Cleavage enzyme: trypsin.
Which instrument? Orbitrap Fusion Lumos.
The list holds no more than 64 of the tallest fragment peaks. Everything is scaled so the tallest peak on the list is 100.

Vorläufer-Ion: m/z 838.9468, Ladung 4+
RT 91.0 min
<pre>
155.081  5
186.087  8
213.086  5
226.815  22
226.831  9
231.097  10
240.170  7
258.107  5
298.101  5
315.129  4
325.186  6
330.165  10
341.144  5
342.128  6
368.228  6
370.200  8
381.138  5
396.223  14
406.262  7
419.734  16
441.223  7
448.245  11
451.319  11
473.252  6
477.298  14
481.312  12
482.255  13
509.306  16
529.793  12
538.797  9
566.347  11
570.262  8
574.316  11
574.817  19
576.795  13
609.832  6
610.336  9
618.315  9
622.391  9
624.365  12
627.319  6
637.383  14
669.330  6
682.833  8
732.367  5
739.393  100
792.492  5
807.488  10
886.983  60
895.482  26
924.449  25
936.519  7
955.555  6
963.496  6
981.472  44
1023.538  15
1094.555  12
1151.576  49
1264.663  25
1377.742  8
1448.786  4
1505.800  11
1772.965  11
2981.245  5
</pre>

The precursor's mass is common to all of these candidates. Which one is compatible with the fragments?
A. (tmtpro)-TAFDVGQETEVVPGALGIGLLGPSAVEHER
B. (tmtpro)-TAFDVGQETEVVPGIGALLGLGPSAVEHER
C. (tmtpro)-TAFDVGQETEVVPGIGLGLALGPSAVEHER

B

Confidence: 99%
Ion assignments: b4 (739.393) | y18²⁺ (886.983) | y11 (1151.576) | y9 (981.472) | b6 (895.482) | y8 (924.449) | y12 (1264.663) | int PGIGAL (509.306) | b7 (1023.538) | b2 (477.298) | int PGIGA (396.223) | y10 (1094.555) | b3 (624.365) | y18 (1772.965) | y15 (1505.800) | int TEV (330.165) | int ET (231.097) | int GQ (186.087) | y4 (570.262) | y13 (1377.742) | b1 (406.262) | y19²⁺ (936.519) | y3 (441.223) | int PGIG (325.186) | y5 (669.330) | int ET-H2O (213.086) | int QE (258.107) | int PG (155.081) | int GQE (315.129) | y14 (1448.786)